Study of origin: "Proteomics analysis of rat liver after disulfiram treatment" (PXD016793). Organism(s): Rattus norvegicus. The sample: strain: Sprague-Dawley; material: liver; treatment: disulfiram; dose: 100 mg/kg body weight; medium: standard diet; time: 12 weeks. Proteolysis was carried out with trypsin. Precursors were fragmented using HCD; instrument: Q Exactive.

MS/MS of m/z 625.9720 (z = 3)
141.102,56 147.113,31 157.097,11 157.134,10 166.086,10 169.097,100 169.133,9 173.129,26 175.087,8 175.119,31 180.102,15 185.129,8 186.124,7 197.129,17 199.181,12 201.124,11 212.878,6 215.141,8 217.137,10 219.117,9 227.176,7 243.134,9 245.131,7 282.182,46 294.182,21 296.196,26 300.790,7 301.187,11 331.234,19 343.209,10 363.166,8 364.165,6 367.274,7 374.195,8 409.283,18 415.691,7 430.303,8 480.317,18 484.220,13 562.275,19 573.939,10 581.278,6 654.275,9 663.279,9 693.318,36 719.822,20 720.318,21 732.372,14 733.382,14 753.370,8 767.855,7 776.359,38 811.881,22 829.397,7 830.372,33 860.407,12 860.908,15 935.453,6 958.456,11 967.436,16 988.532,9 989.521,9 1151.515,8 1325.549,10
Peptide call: GVPALIENDHHMNC[Carbamidomethyl]IR
ID confidence: high, 99%
Modifications: carbamidomethylation on C14
Precursor error: +3.3 ppm
Matched intensity: 38%
Source protein: Glycogen debranching enzyme (Agl, A6HVA9)
Organism: Rattus norvegicus
Neutral mass: 1874.894 Da
Interpreted peaks: 282.182 -> int PAL, 776.359 -> y12++, 693.318 -> y5, 830.372 -> y6, 175.119 -> y1, 811.881 -> y13++, 720.318 -> y11++ M+1, 719.822 -> y11++, 562.275 -> y4, 967.436 -> y7, 860.908 -> y14++ M+1, 484.220 -> y7++, 860.407 -> y14++, 157.097 -> b2, 573.939 -> y14+++, 1325.549 -> y10, 663.279 -> y10++, 654.275 -> y10-H2O++, 767.855 -> y12-NH3++, 415.691 -> y6++